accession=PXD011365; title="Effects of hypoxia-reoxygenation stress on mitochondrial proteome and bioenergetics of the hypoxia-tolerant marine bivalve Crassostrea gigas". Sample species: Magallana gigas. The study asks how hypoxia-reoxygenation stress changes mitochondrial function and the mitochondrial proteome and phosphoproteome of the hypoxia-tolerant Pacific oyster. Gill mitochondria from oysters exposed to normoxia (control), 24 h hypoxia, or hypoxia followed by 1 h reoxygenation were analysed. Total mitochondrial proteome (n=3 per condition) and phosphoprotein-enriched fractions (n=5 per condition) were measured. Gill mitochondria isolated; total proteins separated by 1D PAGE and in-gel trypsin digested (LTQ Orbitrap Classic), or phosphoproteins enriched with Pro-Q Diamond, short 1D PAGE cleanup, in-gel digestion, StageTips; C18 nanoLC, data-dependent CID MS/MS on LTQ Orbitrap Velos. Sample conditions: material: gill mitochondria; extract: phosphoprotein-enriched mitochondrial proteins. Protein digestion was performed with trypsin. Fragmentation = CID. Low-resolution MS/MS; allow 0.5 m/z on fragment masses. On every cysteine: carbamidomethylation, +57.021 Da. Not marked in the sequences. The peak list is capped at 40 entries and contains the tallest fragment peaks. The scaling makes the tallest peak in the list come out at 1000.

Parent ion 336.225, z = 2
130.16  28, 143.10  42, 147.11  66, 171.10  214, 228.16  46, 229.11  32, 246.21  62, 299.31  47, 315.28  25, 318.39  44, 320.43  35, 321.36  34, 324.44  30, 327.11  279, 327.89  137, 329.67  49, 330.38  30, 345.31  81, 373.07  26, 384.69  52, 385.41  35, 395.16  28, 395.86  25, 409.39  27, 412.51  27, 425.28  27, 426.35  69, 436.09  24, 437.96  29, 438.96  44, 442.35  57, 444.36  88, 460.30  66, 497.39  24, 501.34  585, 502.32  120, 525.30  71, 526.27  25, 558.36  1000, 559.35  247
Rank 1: LGGVVVK
How sure: very high, 99%
Could also be: -
Elemental formula: C31H58N8O8 | Monoisotopic mass: 670.4378 Da | Intensity explained: 66% | Bond coverage: 6 of 6 | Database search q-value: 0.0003
Ions assigned: 143.10 is a2, 147.11 is y1, 171.10 is b2, 246.21 is y2, 345.31 is y3, 444.36 is y4, 497.39 is a6, 501.34 is y5, 502.32 is y5 iso1, 525.30 is b6, 526.27 is b6 iso1, 558.36 is y6, 559.35 is y6 iso1